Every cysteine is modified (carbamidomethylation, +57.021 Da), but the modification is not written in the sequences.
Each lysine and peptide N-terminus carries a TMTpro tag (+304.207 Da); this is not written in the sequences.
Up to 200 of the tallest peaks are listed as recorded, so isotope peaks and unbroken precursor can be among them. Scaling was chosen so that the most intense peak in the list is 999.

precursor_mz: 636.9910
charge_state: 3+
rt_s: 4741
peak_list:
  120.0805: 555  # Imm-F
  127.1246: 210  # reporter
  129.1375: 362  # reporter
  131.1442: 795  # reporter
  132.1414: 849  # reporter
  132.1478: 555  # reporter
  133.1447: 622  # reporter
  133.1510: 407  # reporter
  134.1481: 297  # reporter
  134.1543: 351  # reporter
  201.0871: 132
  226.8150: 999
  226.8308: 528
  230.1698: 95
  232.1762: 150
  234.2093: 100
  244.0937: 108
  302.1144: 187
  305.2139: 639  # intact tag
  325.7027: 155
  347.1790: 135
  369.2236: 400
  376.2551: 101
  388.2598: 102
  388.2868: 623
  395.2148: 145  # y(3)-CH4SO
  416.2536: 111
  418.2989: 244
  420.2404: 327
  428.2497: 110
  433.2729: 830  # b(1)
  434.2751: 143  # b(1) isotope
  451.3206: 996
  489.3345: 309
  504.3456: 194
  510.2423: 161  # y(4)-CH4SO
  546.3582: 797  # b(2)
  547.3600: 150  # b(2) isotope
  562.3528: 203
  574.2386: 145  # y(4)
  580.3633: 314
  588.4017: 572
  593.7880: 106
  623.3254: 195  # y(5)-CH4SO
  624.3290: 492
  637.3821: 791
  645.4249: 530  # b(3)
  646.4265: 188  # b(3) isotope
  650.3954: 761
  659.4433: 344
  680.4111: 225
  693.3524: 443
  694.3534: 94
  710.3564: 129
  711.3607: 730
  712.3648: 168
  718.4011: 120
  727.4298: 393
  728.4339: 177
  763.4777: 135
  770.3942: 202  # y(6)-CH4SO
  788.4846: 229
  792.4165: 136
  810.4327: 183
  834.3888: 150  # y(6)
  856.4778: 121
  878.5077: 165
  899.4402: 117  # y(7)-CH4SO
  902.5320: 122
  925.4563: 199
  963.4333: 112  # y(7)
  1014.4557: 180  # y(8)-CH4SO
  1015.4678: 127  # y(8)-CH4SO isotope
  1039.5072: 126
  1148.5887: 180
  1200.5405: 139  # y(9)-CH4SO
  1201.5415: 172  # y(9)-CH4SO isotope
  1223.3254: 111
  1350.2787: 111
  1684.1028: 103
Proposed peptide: QIVWDEFIDM(+15.99)HR, 99%
Modified residues: oxidation on M10
Formula: C80[13C]7H130N20[15N]2O24S
Theoretical neutral mass: 1907.9525 Da
Intensity explained: 42%
Protein match: diphosphomevalonate decarboxylase (Bd1629, Q6MMJ9)
Residues: 235-246
Organism: Bdellovibrio bacteriovorus
Precursor neutral mass: 1907.951 Da
Likely interfering peptide: DFGSVDNFKAEFEK (4+), giving y(1) 451.3206, y(2) 580.3633, b(3) 624.3290, b(4) 711.3607, y(3) 727.4298, b(5) 810.4327, y(4) 856.4778, b(6) 925.4563, b(7) 1039.5072

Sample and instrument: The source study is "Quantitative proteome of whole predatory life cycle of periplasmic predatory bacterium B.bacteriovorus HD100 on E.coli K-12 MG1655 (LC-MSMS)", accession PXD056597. The sample derives from Bdellovibrio bacteriovorus HD100. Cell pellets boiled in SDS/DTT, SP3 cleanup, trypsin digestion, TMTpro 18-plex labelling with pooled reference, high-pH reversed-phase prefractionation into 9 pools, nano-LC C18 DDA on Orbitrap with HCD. Conditions of this sample: strain: HD100 and K-12 MG1655; material: cell pellet; genotype: wild type; medium: Ca/HEPES buffer. The enzyme used for digestion was trypsin. These spectra were measured on Orbitrap Fusion Lumos.